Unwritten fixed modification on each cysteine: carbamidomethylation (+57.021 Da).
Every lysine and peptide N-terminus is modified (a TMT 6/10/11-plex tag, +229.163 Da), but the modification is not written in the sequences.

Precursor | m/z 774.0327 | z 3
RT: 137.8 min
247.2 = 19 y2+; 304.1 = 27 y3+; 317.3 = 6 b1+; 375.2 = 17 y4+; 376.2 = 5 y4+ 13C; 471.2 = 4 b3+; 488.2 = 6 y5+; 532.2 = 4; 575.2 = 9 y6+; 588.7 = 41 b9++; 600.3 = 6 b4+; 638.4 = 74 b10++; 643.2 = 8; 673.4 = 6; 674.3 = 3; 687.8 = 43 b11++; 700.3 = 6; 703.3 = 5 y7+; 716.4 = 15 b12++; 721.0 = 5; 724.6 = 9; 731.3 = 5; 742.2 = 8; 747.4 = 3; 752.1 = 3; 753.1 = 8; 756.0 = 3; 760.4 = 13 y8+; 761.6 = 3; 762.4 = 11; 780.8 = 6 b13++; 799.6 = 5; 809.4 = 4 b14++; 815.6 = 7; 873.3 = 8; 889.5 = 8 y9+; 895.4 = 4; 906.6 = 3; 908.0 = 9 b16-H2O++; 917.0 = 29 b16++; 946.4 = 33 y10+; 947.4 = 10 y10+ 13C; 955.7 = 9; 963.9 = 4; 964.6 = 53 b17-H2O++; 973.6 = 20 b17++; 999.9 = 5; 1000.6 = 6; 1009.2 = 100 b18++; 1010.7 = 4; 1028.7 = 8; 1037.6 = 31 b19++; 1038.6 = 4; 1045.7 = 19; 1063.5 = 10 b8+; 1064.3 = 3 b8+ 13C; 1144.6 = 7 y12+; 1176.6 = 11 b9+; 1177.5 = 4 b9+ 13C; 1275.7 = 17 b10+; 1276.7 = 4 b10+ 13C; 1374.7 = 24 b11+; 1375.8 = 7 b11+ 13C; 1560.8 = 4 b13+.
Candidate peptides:
* SPGEMGCDIVVGEGQSLAGPM (confidence 0.99)
Elemental formula: C93[13C]4H159N24[15N]O34S3; Share of listed intensity explained: 80%; Backbone bonds with an ion: 15 of 20; Termini: one end was not made by the enzyme; Order taken from the database: P2-G3, M5-D8, P20-M21

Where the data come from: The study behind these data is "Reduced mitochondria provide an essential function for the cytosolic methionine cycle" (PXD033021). The sample derives from Paratrimastix pyriformis. Recorded for this sample: material: cells; tmt channels: differential centrifugation subcellular fractions (LOPIT). The protease here was trypsin. The spectra come from Orbitrap Fusion, and fragmentation was by CID. The fragment scans are low resolution (about ±0.5 m/z).